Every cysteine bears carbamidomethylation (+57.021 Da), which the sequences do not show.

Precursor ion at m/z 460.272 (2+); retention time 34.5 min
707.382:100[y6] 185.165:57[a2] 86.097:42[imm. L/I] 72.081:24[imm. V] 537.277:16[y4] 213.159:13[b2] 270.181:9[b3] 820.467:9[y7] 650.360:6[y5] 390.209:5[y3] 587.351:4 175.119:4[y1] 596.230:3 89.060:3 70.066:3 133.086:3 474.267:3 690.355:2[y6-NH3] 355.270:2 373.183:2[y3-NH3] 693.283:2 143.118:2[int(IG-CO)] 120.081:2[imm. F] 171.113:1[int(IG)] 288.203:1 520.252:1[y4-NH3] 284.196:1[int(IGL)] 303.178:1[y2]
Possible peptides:
1) VIGLFSQR [99%]
Mods: none; Chemical formula: C42H70N12O11; Intensity explained: 92%; Bond coverage: 7 of 7; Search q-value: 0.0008; Measured neutral mass: 918.529 Da; Order not shown by the fragments: none

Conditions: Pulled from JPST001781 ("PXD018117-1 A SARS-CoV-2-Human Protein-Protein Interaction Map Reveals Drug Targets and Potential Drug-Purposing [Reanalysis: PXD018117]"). The protease here was trypsin. Instrument: Q Exactive Plus.